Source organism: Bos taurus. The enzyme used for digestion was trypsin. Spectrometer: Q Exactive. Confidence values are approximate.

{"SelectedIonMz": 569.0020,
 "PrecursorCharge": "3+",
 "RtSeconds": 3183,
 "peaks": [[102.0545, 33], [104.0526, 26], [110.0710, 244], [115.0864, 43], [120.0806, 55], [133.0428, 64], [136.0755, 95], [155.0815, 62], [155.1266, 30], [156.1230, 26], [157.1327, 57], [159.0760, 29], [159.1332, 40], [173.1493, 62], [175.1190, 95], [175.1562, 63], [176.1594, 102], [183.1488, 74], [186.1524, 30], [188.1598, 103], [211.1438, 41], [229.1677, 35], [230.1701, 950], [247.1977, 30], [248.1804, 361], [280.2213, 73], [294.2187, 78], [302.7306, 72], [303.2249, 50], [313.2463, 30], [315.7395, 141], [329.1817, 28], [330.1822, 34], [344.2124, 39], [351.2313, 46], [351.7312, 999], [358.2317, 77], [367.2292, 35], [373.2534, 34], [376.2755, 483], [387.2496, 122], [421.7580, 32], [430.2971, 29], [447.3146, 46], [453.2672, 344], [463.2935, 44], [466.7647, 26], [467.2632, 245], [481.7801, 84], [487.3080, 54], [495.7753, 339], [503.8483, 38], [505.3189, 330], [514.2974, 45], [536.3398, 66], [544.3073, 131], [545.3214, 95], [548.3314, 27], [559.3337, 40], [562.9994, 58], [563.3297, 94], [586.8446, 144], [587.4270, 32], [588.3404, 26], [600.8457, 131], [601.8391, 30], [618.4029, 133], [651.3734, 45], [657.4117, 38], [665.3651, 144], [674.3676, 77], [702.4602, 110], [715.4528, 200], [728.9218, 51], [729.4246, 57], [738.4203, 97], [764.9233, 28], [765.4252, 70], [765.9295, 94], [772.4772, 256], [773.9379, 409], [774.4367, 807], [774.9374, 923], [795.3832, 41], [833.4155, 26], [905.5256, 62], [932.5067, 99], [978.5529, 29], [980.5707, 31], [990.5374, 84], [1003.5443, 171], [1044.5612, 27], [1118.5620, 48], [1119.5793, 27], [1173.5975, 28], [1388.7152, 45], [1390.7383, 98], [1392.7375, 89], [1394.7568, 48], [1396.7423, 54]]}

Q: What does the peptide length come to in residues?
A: 9 residues.

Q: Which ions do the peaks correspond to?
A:
y(1): 376.2755
y(2): 505.3189
y(3): 618.4029
y(4): 715.4528
y(4)^2+: 358.2317
y(5): 772.4772
y(6): 932.5067
y(7): 1003.5443
y(8): 1118.5620
b(1): 587.4270
b(1)^2+: 294.2187
b(2): 702.4602
b(2)^2+: 351.7312
b(3)^2+: 387.2496
b(4)^2+: 467.2632
b(5): 990.5374
b(5)^2+: 495.7753
b(6)^2+: 544.3073
b(7)^2+: 600.8457
b(8)^2+: 665.3651
y(2)-18: 487.3080
precursor-18^3+: 562.9994
precursor-17^3+: 563.3297
imm E: 102.0545
imm C(cam): 133.0428
whole tag: 230.1701

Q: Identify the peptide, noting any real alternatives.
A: [TMT6plex]-K[TMT6plex]DAC[Carbamidomethyl]GPLEK[TMT6plex]
Probability correct: 99%

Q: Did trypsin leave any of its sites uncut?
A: 1 missed: after K1.

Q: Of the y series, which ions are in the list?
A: y1, y2, y3, y4, y5, y6, y7 and y8.

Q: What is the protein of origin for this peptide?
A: Alpha-1-acid glycoprotein (ORM1, Q3SZR3), residues 181 to 189 (not unique: other genes encoding it, 1).

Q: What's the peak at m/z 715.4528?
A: The peak at m/z 715.4528 is the ion y(4), which here means the last 4 residues (PLEK), charge 1+.